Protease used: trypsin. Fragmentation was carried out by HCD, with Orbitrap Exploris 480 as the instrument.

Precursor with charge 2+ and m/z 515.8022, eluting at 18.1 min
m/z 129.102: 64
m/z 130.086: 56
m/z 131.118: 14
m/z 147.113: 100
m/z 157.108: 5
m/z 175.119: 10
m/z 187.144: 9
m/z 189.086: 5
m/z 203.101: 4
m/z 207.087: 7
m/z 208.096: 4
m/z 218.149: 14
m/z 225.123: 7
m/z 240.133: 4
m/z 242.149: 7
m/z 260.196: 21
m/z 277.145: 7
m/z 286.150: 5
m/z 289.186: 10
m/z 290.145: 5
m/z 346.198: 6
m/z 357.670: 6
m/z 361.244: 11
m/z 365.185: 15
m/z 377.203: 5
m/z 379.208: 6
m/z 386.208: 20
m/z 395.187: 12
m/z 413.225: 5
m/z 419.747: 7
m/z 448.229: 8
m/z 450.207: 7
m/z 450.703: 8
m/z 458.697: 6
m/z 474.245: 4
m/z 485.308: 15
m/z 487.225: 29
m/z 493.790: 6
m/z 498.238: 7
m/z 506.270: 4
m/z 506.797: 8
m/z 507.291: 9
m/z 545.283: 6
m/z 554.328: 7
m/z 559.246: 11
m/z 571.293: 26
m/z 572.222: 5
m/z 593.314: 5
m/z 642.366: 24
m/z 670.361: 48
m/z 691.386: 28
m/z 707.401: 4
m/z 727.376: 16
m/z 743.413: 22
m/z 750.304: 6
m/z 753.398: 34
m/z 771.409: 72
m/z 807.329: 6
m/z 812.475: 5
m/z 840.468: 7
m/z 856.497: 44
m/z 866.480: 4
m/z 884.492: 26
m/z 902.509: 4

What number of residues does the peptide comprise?
Peptide length = 9 residues.

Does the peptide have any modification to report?
No reportable modification.

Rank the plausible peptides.
  RQQTGVTIK: high

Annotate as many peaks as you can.
y1-H2O 129.102, y1-NH3 130.086, y1 147.113, y2 260.196, b5-H2O^2 277.145, b5^2 286.150, y3 361.244, b7-H2O^2 377.203, b7^2 386.208, b3 413.225, p-H2O^2 506.797, p-NH3^2 507.291, b5 571.293, a6 642.366, b6 670.361, a7 743.413, b7-H2O 753.398, b7 771.409, a8 856.497, b8-H2O 866.480, b8 884.492

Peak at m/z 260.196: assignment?
The signal at m/z 260.196 is annotated y2: the last 2 residues (IK), charge 1+.

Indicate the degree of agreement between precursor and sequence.
The mass error is -3.1 ppm, as the calculated m/z is 515.8038.

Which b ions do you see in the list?
b3, b5, b6, b7 and b8.

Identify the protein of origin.
Profilin (MARPO_0013s0121, A0A2R6XIL1), residues 88 to 96.